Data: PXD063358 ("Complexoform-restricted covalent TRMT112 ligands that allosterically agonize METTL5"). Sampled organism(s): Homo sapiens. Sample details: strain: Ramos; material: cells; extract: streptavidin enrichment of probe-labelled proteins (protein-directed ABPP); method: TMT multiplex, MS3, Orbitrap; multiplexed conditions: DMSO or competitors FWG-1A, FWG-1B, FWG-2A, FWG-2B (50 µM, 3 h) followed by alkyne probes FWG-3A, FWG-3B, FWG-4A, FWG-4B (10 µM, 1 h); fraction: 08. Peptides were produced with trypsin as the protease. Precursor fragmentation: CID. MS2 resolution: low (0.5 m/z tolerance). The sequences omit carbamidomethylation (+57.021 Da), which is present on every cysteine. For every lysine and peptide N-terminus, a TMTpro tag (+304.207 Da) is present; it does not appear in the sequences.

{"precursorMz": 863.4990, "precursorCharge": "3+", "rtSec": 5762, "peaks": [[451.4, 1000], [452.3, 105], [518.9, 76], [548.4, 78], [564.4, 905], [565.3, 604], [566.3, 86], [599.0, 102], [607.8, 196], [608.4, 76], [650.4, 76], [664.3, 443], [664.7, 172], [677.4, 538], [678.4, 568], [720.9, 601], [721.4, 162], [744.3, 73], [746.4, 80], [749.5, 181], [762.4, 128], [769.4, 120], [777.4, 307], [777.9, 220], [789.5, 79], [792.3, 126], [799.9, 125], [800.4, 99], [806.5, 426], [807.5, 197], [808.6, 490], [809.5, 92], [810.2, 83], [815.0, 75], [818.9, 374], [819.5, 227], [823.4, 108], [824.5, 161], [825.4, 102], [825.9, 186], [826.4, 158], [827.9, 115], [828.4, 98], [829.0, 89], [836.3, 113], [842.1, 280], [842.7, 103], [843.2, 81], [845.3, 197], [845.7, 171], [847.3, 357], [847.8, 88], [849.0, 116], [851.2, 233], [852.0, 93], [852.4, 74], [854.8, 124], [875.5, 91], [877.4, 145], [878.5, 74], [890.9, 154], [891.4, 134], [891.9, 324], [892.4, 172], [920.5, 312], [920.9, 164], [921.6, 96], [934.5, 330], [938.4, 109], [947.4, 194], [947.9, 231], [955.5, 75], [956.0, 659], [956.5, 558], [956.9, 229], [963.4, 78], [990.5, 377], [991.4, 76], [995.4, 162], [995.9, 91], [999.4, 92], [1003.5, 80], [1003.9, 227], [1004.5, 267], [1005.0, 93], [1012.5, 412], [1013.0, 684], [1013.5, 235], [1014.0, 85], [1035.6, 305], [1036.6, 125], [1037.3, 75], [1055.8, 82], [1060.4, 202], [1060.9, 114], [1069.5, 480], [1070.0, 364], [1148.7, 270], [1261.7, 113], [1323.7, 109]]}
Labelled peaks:
- 451.4: y1
- 565.3: y2
- 678.4: y3
- 749.5: y4
- 806.5: y5
- 877.4: y6
- 934.5: y7
- 1035.6: y8
- 1148.7: y9
- 1261.7: y10
- 799.9: y13(2+)
- 875.5: b5
- 990.5: b6
- 607.8: b8(2+)
- 664.3: b9(2+)
- 720.9: b10(2+)
- 777.4: b11(2+)
- 827.9: b12(2+)
- 891.9: b14(2+)
- 920.5: b15(2+)
- 956.0: b16(2+)
- 1013.0: b17(2+)
- 1069.5: b18(2+)
- 548.4: y2-NH3
- 789.5: y5-NH3
- 1003.5: b17-H2O(2+)
- 452.3: y1 isotope
- 566.3: y2 isotope
- 807.5: y5 isotope
- 878.5: y6 isotope
- 991.4: b6 isotope
- 1036.6: y8 isotope
Peptide: TIQVEN[Deamidated]SHLILTGAGALNK - 90%; TIQ[Deamidated]VENSHLILTGAGALNK - 5%
Calculated monoisotopic mass: 2587.4830 Da | Backbone bonds with an ion: 13 of 18 | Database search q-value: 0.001 | Precursor neutral mass: 2587.475 Da